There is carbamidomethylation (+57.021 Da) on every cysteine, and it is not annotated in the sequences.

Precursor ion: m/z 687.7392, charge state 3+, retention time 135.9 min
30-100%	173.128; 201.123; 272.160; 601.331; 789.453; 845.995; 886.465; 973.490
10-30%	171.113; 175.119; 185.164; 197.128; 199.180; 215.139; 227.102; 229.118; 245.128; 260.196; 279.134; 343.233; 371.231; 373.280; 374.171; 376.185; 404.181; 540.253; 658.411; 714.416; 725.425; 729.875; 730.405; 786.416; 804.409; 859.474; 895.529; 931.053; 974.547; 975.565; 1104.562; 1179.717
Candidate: TVAVIGAGNVGEHVASLILLK (90%)
Modifications: none
Elemental formula: C93H161N25O27
Theoretical neutral mass: 2060.1994 Da
Error: -1.7 ppm
Share of listed intensity explained: 53%
Bond coverage: 8 of 20
From protein: Malate dehydrogenase 1 (mdh1, O67655)
Residues: 6-26
Stretches of unproven order: T1-V2, G6-A7, G8-V10, G11-I18, L20-K21
Ions assigned:
201.123  b2
173.128  a2
789.453  y16 2+
272.160  b3
845.995  y17 2+
931.053  y19 2+
371.231  b4
1179.717  y11
171.113  internal-VA
260.196  y2
343.233  a4
373.280  y3
725.425  y14 2+
895.529  y18 2+

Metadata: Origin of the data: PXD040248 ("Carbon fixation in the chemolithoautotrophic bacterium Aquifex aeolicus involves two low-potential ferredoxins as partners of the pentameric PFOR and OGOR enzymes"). Sample species: Aquifex aeolicus. Sample conditions: strain: VF5; material: cells; medium: SME mineral medium with thiosulfate under H2/CO2; time: late exponential phase; extract: total protein extract (5% SDS), S-Trap digestion. The peptides result from digestion with trypsin. Measured on Q Exactive (HCD).